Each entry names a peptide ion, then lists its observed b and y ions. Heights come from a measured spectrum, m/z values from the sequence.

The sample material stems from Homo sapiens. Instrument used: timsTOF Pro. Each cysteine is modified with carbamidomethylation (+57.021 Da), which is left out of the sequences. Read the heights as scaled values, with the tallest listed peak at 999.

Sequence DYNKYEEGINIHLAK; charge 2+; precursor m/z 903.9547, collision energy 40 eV
279.098 999 b2
331.234 676 y3
393.140 464 b3
468.293 380 y4
521.235 549 b4
581.377 176 y5
684.299 781 b5
695.420 387 y6
808.504 98 y7
813.341 394 b6
865.525 338 y8
942.384 148 b7
994.568 429 y9
999.405 450 b8
1112.490 310 b9
1123.611 274 y10
1286.674 359 y11
1339.616 260 b11
1414.769 155 y12

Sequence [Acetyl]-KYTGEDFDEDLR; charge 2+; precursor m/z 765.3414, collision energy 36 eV
288.203 936 y2
334.176 729 b2
403.230 555 y3
435.224 190 b3
492.245 95 b4
532.273 484 y4
621.288 626 b5
647.299 349 y5
736.315 373 b6
794.368 999 y6
883.383 301 b7
909.395 87 y7
998.410 468 b8
1095.459 547 y9
1196.507 491 y10
1242.480 317 b10
1359.570 404 y11

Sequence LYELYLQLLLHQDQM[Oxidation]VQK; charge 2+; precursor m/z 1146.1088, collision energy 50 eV
275.171 706 y2
277.155 901 b2
374.240 434 y3
406.197 999 b3
519.281 760 b4
521.275 586 y4
649.334 619 y5
682.345 109 b5
764.361 532 y6
795.429 988 b6
892.419 510 y7
923.487 402 b7
1029.478 119 y8
1036.571 825 b8
1142.562 434 y9
1149.655 228 b9
1255.646 662 y10
1496.789 282 y12

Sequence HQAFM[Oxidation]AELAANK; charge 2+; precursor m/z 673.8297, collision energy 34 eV
266.125 999 b2
332.193 389 y3
337.162 81 b3
403.230 222 y4
484.230 311 b4
516.314 81 y5
631.266 100 b5
645.357 226 y6
702.303 189 b6
716.394 118 y7
831.345 130 b7
863.429 92 y8
944.429 222 b8
1010.498 96 y9
1015.467 233 b9
1081.535 133 y10
1086.504 81 b10
1200.547 92 b11
1209.593 85 y11

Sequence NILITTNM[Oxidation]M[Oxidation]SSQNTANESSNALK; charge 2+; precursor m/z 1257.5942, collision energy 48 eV
228.134 584 b2
260.197 623 y2
331.234 597 y3
341.218 623 b3
445.277 765 y4
454.302 921 b4
532.309 597 y5
555.350 597 b5
619.341 519 y6
656.398 908 b6
748.384 830 y7
862.427 804 y8
917.476 999 b8
933.464 350 y9
1034.511 856 y10
1064.511 221 b9
1151.543 143 b10
1238.576 143 b11
1363.645 376 y13
1480.677 739 b13

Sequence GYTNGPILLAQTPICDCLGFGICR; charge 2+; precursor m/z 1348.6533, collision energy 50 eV
335.150 912 y2
505.255 999 y4
822.429 840 y7
1000.546 290 b10
1229.652 970 b12
1370.601 594 y11
1467.654 304 y12
1568.702 434 y13

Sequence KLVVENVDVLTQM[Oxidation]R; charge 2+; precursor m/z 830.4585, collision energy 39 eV
341.255 573 b3
440.323 999 b4
450.213 786 y3
551.261 770 y4
569.366 720 b5
664.345 786 y5
763.413 934 y6
782.477 377 b7
878.440 639 y7
977.508 655 y8
996.572 901 b9
1210.704 606 b11
1220.594 360 y10
1418.731 540 y12

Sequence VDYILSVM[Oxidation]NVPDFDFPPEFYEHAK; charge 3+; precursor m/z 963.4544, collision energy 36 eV
324.161 223 y5²⁺
355.209 297 y3
378.166 504 b3
484.251 282 y4
491.250 594 b4
510.743 292 y8²⁺
559.269 999 y9²⁺
604.334 678 b5
632.803 406 y10²⁺
647.315 277 y5
691.366 420 b6
790.435 49 b7
794.383 223 y6
821.365 267 y13²⁺
869.891 460 y14²⁺
919.425 158 y15²⁺
937.470 228 b8
976.447 54 y16²⁺
1020.479 218 y8
1049.964 480 y17²⁺
1099.499 386 y18²⁺
1117.531 524 y9
1143.015 495 y19²⁺
1150.581 292 b10
1199.557 608 y20²⁺
1256.099 480 y21²⁺
1264.600 198 y10
1337.630 331 y22²⁺
1379.627 188 y11